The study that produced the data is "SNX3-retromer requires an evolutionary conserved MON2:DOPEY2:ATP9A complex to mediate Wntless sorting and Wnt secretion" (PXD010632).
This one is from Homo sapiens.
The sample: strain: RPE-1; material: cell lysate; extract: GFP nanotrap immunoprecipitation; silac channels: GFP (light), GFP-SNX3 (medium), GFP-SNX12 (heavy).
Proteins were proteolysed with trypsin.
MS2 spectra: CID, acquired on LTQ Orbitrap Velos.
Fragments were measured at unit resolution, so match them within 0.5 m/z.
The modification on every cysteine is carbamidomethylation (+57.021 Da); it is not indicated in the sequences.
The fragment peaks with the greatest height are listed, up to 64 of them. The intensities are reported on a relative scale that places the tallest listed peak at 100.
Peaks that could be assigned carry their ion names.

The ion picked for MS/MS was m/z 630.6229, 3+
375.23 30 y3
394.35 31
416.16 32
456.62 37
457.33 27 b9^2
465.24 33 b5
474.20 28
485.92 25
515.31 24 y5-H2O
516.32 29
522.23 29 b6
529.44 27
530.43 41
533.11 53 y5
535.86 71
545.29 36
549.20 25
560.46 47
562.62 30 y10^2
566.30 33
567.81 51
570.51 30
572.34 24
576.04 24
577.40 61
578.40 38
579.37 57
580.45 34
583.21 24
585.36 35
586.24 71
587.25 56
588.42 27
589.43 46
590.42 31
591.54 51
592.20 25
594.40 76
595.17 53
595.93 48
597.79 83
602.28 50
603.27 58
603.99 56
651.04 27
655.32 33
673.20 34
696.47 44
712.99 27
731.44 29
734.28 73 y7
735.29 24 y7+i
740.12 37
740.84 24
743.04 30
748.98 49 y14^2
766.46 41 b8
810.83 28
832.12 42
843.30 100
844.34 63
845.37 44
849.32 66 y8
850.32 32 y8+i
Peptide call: K(+8.01)TGVAGEDM(+15.99)QDNSGTYGK(+8.01)
Probability: 99%
Lower-ranked matches: n/a
Mods: a heavy SILAC label on K1, oxidation on M9 and a heavy SILAC label on K18
Chemical formula: C63[13C]12H120N18[15N]4O32S
Monoisotopic mass: 1888.8444 Da
Precursor error: +1.3 ppm
Cleavages seen: 9 of 17
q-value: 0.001
Protein match: Protein kinase C delta type (PRKCD, Q05655)
Position in protein: 319-336
Taxon: Homo sapiens
Residues the ladder does not order: K1-V4, E7-D8, N12-S13, G14-T15, Y16-K18